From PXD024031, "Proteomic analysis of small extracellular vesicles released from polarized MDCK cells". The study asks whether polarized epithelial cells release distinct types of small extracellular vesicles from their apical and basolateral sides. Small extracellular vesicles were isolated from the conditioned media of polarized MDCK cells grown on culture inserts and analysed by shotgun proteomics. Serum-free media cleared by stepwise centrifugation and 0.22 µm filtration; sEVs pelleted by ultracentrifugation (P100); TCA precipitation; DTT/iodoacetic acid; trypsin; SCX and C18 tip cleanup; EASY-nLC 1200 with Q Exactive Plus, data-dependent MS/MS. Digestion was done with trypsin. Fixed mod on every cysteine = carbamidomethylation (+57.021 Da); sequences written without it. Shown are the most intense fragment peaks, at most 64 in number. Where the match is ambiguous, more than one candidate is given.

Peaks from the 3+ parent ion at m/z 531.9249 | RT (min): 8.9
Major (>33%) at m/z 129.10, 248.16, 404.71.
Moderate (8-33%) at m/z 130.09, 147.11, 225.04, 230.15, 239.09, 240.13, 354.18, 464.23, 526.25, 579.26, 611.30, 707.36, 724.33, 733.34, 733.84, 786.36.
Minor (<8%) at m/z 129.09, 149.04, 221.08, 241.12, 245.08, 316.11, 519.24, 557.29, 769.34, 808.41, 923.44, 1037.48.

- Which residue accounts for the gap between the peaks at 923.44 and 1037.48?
  Taking the difference yields 114.04, in agreement with asparagine (N), residue mass 114.04.

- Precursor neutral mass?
  Evaluating 3 × (m/z − 1.00728) gives 1592.753 Da.

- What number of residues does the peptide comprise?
  Residue count: 14.

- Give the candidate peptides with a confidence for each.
  #1 KEDALNDTKDSETK (prob. 99%)

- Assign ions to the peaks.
  129.10 is y1-H2O, 130.09 is y1-NH3, 147.11 is y1, 230.15 is a2, 240.13 is b2-H2O, 241.12 is b2-NH3, 245.08 is internal ED, 248.16 is y2, 316.11 is internal EDA, 354.18 is y6(2+), 404.71 is y7(2+), 464.23 is y4, 519.24 is y9(2+), 526.25 is precursor-NH3(3+), 557.29 is b5, 579.26 is y5, 611.30 is y11(2+), 707.36 is y6, 724.33 is b13(2+), 733.34 is y13(2+), 769.34 is b7-NH3, 786.36 is b7, 808.41 is y7, 923.44 is y8, 1037.48 is y9

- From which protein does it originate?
  Clusterin (CLU, P25473), residues 81 to 94.